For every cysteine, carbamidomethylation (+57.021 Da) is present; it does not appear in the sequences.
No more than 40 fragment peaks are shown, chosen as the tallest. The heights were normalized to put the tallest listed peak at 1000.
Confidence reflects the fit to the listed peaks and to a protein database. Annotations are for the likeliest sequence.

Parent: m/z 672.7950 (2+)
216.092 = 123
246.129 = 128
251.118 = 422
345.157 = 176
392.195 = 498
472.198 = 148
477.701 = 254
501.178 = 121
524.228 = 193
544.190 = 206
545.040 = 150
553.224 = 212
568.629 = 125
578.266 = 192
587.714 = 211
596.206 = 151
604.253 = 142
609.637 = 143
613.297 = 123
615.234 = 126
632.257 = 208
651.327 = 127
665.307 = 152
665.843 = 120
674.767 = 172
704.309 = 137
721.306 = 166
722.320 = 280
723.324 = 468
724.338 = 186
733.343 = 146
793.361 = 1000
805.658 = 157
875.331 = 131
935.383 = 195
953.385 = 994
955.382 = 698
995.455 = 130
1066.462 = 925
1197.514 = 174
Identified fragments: {"y5": 578.266, "y6 +S": 665.307, "y7 +G": 722.320, "y8 +A": 793.361, "y10 +LC": 1066.462, "y11 +M": 1197.514, "b3 +FML": 392.195, "b8": 953.385, "y7-H2O": 704.309, "b8-H2O": 935.383, "a2": 251.118, "internal LCA": 345.157}
Match: FMLCAGSWMGGK
Certainty: 0.99
Close rivals: nothing close
Elemental formula: C59H89N15O15S3 | Theoretical neutral mass: 1343.5825 Da | Explained intensity: 49% | Cleavages seen: 8 of 11 | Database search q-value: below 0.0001 | Residues whose order the peaks leave open: M9-K12

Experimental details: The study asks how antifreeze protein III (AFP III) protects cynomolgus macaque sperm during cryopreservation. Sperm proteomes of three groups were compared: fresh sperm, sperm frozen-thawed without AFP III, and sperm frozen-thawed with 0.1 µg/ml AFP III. Conditions of this sample: organism: Macaca fascicularis; material: sperm. The peptides come from proteins digested with trypsin. The mass spectrometer used for acquisition was timsTOF Pro.